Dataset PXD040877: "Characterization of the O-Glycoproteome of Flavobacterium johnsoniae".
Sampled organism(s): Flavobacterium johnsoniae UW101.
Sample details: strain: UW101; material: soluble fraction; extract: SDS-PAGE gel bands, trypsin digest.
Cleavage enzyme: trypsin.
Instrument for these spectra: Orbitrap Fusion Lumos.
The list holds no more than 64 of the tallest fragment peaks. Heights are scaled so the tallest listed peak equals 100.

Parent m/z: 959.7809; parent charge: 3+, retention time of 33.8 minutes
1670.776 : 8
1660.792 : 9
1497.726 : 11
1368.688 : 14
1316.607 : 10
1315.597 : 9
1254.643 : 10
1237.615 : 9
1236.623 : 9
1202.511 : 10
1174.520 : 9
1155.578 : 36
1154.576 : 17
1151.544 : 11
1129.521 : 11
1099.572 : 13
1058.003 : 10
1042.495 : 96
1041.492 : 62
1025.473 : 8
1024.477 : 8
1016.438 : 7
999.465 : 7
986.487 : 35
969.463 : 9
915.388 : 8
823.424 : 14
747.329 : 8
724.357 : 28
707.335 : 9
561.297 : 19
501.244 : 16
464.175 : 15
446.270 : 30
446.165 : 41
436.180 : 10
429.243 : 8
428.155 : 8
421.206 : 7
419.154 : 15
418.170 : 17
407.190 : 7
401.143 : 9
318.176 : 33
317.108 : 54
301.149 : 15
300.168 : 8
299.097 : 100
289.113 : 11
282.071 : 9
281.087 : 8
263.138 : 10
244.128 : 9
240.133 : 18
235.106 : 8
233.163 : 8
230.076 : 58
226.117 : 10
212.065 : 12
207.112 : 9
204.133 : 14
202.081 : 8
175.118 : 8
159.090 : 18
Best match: DNSFIWTSEKDGFNHIYVYDKNGK (almost certain, 99%)
Mods: none | Calculated monoisotopic mass: 2876.3406 Da | Precursor error: -6.8 ppm | Matched intensity: 56% | Bond coverage: 14 of 23 | Protein: Peptidase family S9B, dipeptidylpeptidase IV domain protein (Fjoh_1419, A5FK22) | Protein positions: 334-357 | Protein's organism: Flavobacterium johnsoniae | Neutral mass: 2876.321 Da | Order taken from the database: D1-N2, I5-W6, T7-G12, F13-N14, G23-K24
Interpreted peaks:
* 204.133 = y2
* 318.176 = y3
* 446.270 = y4
* 561.297 = y5
* 724.357 = y6
* 823.424 = y7
* 986.487 = y8
* 1099.572 = y9
* 1236.623 = y10
* 1497.726 = y12
* 1058.003 = y18 2+
* 230.076 = b2
* 317.108 = b3
* 464.175 = b4
* 301.149 = y3-NH3
* 429.243 = y4-NH3
* 707.335 = y6-NH3
* 969.463 = y8-NH3
* 212.065 = b2-H2O
* 299.097 = b3-H2O
* 446.165 = b4-H2O
* 202.081 = a2
* 289.113 = a3
* 436.180 = a4
* 207.112 = int(SF-CO)
* 235.106 = int(SF)
* 244.128 = int(KD)
* 263.138 = int(YV)
* 300.168 = int(IW)
* 407.190 = int(YDK)
* 159.090 = imm(W)
Probable co-eluting peptide: EKYENVIPTINDYYR [z=2] - y1 175.118, b3 421.206, y3 501.244, y8 1041.492, y9 1154.576